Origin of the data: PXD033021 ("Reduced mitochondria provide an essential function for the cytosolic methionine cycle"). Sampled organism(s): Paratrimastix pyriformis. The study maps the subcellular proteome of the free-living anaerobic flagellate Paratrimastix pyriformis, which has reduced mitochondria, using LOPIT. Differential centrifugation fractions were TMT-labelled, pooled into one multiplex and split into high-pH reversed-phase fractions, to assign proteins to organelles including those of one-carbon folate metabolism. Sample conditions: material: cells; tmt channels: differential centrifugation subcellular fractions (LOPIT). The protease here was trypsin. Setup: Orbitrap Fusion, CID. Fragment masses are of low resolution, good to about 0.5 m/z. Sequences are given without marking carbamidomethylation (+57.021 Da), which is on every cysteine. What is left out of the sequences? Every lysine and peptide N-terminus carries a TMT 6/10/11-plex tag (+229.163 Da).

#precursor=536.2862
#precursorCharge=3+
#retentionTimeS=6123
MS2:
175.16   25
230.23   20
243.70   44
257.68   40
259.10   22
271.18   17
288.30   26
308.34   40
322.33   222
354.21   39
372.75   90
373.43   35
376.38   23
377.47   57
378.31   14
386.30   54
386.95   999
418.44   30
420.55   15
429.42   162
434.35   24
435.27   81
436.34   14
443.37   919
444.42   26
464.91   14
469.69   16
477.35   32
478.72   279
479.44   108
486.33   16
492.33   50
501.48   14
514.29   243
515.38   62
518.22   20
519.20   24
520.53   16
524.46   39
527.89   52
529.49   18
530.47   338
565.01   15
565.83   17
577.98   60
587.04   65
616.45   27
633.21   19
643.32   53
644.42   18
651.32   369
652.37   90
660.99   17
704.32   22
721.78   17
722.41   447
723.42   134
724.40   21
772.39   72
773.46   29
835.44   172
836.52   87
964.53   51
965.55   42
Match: FHEELADTFLR
Confidence in the match: very high, 99%
Could also be: none found
Elemental formula: C71[13C]4H112N17[15N]O21; Calculated monoisotopic mass: 1605.8354 Da; Precursor error: +0.9 ppm; Share of listed intensity explained: 78%; Backbone bonds with an ion: 8 of 10; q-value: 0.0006; Taxon: Paratrimastix pyriformis; Termini: one end was not made by the enzyme; Order taken from the database: F1-H2, D7-T8
Fragment matches: y1 at 175.16 | y2 at 288.30 | y3 at 435.27 | y5 at 651.32 | y6 at 722.41 | y7 at 835.44 | y8 at 964.53 | b2 at 514.29 | b2^2+ at 257.68 | b3 at 643.32 | b3^2+ at 322.33 | b4 at 772.39 | b4^2+ at 386.95 | b5^2+ at 443.37 | b6^2+ at 478.72 | b8^2+ at 587.04 | y4-H2O at 518.22 | p-H2O^3+ at 530.47 | y3 isotope at 436.34 | b2 isotope at 515.38 | b3 isotope at 644.42 | y5 isotope at 652.37 | y6 isotope at 723.42 | b4 isotope at 773.46 | y7 isotope at 836.52